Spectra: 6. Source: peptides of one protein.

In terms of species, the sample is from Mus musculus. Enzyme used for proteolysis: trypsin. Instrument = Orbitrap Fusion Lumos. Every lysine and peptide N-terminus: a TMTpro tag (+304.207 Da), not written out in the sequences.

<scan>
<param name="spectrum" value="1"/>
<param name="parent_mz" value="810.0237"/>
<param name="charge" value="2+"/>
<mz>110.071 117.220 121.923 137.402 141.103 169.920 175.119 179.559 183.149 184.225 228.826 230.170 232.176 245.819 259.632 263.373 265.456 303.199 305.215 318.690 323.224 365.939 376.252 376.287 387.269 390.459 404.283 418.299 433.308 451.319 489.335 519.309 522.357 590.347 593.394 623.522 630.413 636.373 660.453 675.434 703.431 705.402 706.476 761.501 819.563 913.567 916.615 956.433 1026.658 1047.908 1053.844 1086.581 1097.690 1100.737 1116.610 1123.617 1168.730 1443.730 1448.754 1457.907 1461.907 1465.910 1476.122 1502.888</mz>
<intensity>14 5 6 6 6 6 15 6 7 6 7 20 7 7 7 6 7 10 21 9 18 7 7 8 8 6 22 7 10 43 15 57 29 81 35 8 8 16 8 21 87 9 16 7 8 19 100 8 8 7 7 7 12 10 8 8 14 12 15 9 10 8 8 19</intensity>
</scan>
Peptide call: VDAIPLLAAK (very high)
Interpreted peaks:
- 305.215: cleaved tag
- 376.287: a1
- 404.283: b1
- 433.308: y1-H2O
- 451.319: y1
- 519.309: b2
- 522.357: y2
- 590.347: b3
- 593.394: y3
- 675.434: a4
- 703.431: b4
- 706.476: y4
- 819.563: y5
- 913.567: b6
- 916.615: y6
- 1026.658: b7
- 1097.690: b8
- 1100.737: y8
- 1168.730: b9

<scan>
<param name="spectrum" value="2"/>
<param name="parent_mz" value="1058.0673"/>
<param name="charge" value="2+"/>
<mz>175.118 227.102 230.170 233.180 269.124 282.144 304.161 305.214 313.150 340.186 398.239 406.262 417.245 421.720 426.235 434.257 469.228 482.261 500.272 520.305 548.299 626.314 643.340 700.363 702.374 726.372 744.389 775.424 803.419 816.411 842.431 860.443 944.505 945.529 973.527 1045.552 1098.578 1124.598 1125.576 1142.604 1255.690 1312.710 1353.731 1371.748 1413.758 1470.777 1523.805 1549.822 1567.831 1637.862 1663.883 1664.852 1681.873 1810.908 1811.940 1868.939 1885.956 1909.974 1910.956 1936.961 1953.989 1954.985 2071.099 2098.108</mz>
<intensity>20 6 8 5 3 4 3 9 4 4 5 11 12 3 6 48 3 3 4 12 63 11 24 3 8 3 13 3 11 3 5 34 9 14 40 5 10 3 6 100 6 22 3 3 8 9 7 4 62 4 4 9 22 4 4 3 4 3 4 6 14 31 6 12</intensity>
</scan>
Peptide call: ENPGTGIPTTVTPEIER (very high)
Interpreted peaks:
- 175.118: y1
- 227.102: internal PE
- 269.124: internal NPG
- 304.161: y2
- 305.214: cleaved tag
- 313.150: internal PGTG
- 340.186: internal PEI
- 406.262: a1
- 417.245: y3
- 426.235: internal PGTGI
- 434.257: b1
- 469.228: internal PEIE
- 500.272: internal PTTVT
- 520.305: a2
- 548.299: b2
- 626.314: y5-NH3
- 643.340: y5
- 702.374: b4
- 726.372: y6-H2O
- 744.389: y6
- 775.424: a5
- 803.419: b5
- 842.431: b6-H2O
- 860.443: b6
- 944.505: y8
- 945.529: a7
- 973.527: b7
- 1045.552: y9
- 1124.598: y10-H2O
- 1125.576: y10-NH3
- 1142.604: y10
- 1255.690: y11
- 1312.710: y12
- 1353.731: b11-H2O
- 1371.748: b11
- 1413.758: y13
- 1470.777: y14
- 1549.822: y15-H2O
- 1567.831: y15
- 1664.852: y16-NH3
- 1681.873: y16

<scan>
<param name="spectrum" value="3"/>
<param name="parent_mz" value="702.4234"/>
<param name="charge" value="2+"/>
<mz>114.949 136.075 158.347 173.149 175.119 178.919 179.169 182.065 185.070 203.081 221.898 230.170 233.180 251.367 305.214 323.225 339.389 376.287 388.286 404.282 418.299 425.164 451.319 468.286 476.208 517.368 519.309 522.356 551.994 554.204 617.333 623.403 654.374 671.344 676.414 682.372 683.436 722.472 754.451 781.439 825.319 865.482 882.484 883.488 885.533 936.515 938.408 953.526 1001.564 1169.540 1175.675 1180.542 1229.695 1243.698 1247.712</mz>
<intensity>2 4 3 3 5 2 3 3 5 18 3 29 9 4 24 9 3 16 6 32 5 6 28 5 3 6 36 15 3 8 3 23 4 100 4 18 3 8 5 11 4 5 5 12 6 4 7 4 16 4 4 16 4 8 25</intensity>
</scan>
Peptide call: VDYVTAK (very high)
Interpreted peaks:
- 136.075: imm Y
- 305.214: cleaved tag
- 376.287: a1
- 404.282: b1
- 451.319: y1
- 519.309: b2
- 522.356: y2
- 623.403: y3
- 654.374: a3
- 682.372: b3
- 722.472: y4
- 781.439: b4
- 882.484: b5
- 885.533: y5
- 953.526: b6

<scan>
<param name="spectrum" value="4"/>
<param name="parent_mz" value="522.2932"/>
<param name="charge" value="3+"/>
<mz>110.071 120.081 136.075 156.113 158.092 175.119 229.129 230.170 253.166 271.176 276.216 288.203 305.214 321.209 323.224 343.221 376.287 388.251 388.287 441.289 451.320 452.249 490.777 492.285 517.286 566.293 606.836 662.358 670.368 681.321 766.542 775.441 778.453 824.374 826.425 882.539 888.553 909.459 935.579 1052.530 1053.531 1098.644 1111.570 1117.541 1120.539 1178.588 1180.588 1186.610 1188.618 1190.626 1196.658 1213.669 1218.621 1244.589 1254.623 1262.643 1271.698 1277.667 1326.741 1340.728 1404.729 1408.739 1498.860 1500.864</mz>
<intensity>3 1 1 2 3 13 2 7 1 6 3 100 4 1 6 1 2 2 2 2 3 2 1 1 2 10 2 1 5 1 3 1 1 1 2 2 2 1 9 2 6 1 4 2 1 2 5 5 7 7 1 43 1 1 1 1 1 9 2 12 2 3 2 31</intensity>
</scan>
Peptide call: M[Oxidation]KDYDLR (very high)
Interpreted peaks:
- 136.075: imm Y
- 158.092: y1-NH3
- 175.119: y1
- 271.176: y2-NH3
- 288.203: y2
- 305.214: cleaved tag
- 452.249: b1
- 566.293: y4
- 681.321: y5
- 826.425: internal KDYD
- 935.579: b3-CH4SO
- 1098.644: b4-CH4SO
- 1213.669: b5-CH4SO
- 1277.667: b5

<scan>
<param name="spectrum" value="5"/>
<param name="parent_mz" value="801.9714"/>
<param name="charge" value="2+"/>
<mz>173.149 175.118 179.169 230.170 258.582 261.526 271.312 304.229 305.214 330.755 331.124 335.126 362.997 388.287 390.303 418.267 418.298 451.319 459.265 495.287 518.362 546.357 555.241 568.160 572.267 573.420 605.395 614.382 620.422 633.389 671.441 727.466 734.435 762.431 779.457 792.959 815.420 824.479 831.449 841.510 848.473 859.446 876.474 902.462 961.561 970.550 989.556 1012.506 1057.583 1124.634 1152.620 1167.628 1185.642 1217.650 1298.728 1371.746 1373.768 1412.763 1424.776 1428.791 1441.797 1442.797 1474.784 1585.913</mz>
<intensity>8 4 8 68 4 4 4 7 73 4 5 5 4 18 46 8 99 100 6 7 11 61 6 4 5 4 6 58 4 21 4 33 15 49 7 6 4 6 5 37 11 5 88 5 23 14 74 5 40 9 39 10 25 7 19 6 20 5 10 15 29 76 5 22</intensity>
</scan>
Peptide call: LQSENLYK (very high)
Interpreted peaks:
- 305.214: cleaved tag
- 331.124: internal SEN
- 390.303: a1
- 418.298: b1
- 451.319: y1
- 518.362: a2
- 546.357: b2
- 605.395: a3
- 614.382: y2
- 633.389: b3
- 727.466: y3
- 734.435: a4
- 762.431: b4
- 792.959: precursor-H2O++
- 824.479: y4-NH3
- 841.510: y4
- 848.473: a5
- 859.446: b5-NH3
- 876.474: b5
- 961.561: a6
- 970.550: y5
- 989.556: b6
- 1057.583: y6
- 1152.620: b7
- 1167.628: y7-H2O
- 1185.642: y7

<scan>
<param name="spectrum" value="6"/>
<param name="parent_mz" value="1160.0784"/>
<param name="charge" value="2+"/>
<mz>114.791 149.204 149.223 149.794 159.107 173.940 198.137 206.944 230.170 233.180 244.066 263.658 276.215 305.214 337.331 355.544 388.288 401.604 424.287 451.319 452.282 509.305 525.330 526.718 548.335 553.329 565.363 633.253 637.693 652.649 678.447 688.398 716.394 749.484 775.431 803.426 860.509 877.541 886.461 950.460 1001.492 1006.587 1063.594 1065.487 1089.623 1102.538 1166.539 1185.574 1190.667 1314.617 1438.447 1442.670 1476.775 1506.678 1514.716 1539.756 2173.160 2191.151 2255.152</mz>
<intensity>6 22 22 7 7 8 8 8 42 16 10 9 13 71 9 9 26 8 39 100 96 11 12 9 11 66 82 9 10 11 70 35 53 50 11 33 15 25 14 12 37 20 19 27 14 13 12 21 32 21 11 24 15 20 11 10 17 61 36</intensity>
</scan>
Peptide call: FTYSM[Oxidation]DTM[Oxidation]EQALNK (very high)
Interpreted peaks:
- 305.214: cleaved tag
- 424.287: a1
- 451.319: y1
- 452.282: b1
- 525.330: a2
- 548.335: y2-NH3
- 553.329: b2
- 565.363: y2
- 678.447: y3
- 688.398: a3
- 716.394: b3
- 749.484: y4
- 775.431: a4
- 803.426: b4
- 860.509: y5-NH3
- 877.541: y5
- 886.461: b5-CH4SO
- 950.460: b5
- 1001.492: b6-CH4SO
- 1006.587: y6
- 1065.487: b6
- 1089.623: y7-CH4SO
- 1102.538: b7-CH4SO
- 1166.539: b7
- 1190.667: y8-CH4SO
- 1506.678: b10-CH4SO
- 1539.756: y11-CH4SO

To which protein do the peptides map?
Nebulin (Neb, A0A571BF58).